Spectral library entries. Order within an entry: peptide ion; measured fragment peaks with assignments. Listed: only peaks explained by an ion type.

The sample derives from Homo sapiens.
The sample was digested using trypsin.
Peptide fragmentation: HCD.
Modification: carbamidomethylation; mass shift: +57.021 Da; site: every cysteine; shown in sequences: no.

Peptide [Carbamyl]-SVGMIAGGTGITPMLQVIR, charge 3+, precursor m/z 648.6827
mz 189.069 i 2 label internal GM
mz 201.106 i 4 label internal PM-CO
mz 212.103 i 17 label b2-H2O
mz 229.100 i 4 label internal PM
mz 230.113 i 9 label b2
mz 269.125 i 3 label b3-H2O
mz 272.159 i 3 label internal TGI
mz 273.119 i 3 label internal GGTG
mz 287.134 i 73 label b3
mz 288.202 i 4 label y2
mz 302.152 i 4 label internal GMI
mz 387.270 i 5 label y3
mz 390.179 i 2 label a4
mz 418.175 i 32 label b4
mz 428.757 i 29 label y7(2+)
mz 479.280 i 11 label y8(2+)
mz 515.330 i 11 label y4
mz 531.258 i 14 label b5
mz 602.296 i 6 label b6
mz 628.413 i 17 label y5
mz 659.315 i 2 label b7
mz 759.454 i 11 label y6
mz 856.507 i 100 label y7
mz 957.553 i 46 label y8
mz 1070.640 i 6 label y9
mz 1127.657 i 12 label y10
mz 1228.706 i 2 label y11
mz 1285.716 i 2 label y12
mz 1342.750 i 5 label y13
mz 1413.781 i 3 label y14
Confidence: very strong

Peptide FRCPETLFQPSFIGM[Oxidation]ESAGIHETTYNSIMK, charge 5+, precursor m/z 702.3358
mz 101.072 i 9 label imm. Q
mz 102.056 i 5 label imm. E
mz 110.072 i 21 label imm. H
mz 120.081 i 100 label imm. F
mz 129.103 i 11 label y1-H2O
mz 136.076 i 16 label imm. Y
mz 147.113 i 14 label y1
mz 157.097 i 9 label internal PS-CO
mz 167.082 i 8 label internal PS-H2O
mz 185.092 i 15 label internal PS
mz 187.144 i 14 label internal TL-CO
mz 201.123 i 9 label internal SI
mz 215.139 i 15 label internal TL
mz 276.135 i 17 label internal FQ
mz 278.153 i 11 label y2
mz 314.150 i 5 label internal PSF-H2O
mz 332.159 i 16 label internal PSF
mz 452.722 i 14 label b7(2+)
mz 526.249 i 6 label b8(2+)
mz 590.286 i 10 label b9(2+)
mz 612.286 i 13 label y10(2+)
mz 673.318 i 8 label b11-H2O(2+)
mz 690.299 i 14 label b5
mz 697.350 i 9 label y12(2+)
mz 732.859 i 11 label y13(2+)
mz 755.386 i 8 label y6
mz 773.338 i 12 label b6-H2O
mz 776.375 i 19 label y14(2+)
mz 777.030 i 20 label y21(3+)
mz 777.372 i 41 label y21(3+)+i
mz 791.344 i 22 label b6
mz 832.394 i 9 label b14-NH3(2+)
mz 840.902 i 20 label b14(2+)
mz 876.436 i 12 label a7
mz 904.432 i 40 label b7
mz 910.923 i 11 label y17-CH4SO(2+)
mz 911.431 i 16 label y17-CH4SO(2+)+i
mz 914.414 i 8 label b15(2+)
mz 942.924 i 28 label y17(2+)
mz 943.426 i 39 label y17(2+)+i
mz 957.477 i 14 label y8
mz 999.464 i 8 label y18(2+)
mz 1051.508 i 18 label b8
mz 1086.521 i 12 label y9
mz 1165.058 i 7 label y21(2+)
mz 1179.560 i 20 label b9
mz 1223.580 i 12 label y10
Confidence: very strong